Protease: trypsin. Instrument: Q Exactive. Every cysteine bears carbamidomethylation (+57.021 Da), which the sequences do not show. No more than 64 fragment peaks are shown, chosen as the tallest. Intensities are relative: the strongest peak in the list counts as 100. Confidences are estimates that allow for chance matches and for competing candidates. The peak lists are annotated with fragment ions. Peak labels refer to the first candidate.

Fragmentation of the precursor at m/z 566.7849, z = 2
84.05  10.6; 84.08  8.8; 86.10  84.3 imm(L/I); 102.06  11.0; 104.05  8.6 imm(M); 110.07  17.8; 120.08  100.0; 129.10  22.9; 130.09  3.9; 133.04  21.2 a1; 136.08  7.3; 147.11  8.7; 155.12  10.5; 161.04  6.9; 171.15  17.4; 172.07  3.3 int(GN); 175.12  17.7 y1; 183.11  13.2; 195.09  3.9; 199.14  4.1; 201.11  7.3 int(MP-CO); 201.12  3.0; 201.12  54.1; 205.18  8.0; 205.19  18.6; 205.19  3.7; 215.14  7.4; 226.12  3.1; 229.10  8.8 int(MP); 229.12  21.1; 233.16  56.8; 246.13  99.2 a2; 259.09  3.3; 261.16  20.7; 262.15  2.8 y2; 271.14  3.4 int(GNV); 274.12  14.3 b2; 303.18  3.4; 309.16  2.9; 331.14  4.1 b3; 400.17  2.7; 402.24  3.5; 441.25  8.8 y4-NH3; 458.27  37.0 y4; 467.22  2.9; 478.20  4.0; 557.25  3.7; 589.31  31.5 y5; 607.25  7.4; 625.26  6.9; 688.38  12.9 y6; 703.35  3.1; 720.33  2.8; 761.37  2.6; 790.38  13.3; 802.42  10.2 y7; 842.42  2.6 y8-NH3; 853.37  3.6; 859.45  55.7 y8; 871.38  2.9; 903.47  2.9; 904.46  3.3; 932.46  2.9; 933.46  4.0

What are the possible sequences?
CLGNVMPVSR [0.99]

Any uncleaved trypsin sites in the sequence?
It has none.

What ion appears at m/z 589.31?
Peak m/z 589.31 -> y5: the last 5 residues (MPVSR), charge 1+.